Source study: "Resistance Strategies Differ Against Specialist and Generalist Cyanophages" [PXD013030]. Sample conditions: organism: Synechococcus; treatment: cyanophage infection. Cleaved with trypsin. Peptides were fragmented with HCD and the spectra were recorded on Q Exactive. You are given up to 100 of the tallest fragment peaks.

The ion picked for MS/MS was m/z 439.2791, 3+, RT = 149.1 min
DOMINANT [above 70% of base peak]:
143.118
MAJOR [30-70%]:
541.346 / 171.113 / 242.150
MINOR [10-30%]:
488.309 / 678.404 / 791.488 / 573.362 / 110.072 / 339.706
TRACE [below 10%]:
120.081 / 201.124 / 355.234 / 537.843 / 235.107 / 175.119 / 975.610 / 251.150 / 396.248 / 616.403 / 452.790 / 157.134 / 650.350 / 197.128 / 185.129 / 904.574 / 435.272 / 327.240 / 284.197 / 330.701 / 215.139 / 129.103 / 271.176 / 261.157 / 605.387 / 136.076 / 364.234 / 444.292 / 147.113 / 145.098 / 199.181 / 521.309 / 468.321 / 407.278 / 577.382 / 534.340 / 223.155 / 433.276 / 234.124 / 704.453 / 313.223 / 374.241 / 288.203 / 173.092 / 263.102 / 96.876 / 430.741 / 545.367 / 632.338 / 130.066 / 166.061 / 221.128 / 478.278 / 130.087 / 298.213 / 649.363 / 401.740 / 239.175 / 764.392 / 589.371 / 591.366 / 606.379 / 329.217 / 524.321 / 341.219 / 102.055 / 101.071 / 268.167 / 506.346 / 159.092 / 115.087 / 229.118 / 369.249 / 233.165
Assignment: GIAVAILHPGLVR
Estimated probability: 99%
Chemical formula: C61H106N18O14; Precursor error: +1.4 ppm; Share of listed intensity explained: 77%; Bonds covered: 9 of 12; Measured neutral mass: 1314.815 Da; Order not shown by the fragments: G1-I2, G10-V12
Peak annotations: 110.07 imm. H | 143.12 a(2) | 157.13 internal-IA-CO | 171.11 b(2) | 175.12 y(1) | 185.13 internal-IA | 223.16 internal-LH-CO | 242.15 b(3) | 251.15 internal-LH | 268.17 internal-PGL | 271.18 y(5) 2+ | 284.20 internal-IAV | 298.21 internal-AIL | 313.22 a(4) | 339.71 y(6) 2+ | 341.22 b(4) | 355.23 internal-IAVA | 364.23 internal-ILH | 396.25 y(7) 2+ | 433.28 parent-H2O 3+ | 435.27 internal-AILH | 444.29 y(4) | 452.79 y(8) 2+ | 488.31 y(9) 2+ | 524.32 y(5)-NH3 | 537.84 y(10) 2+ | 541.35 y(5) | 573.36 y(11) 2+ | 678.40 y(6) | 791.49 y(7) | 904.57 y(8) | 975.61 y(9)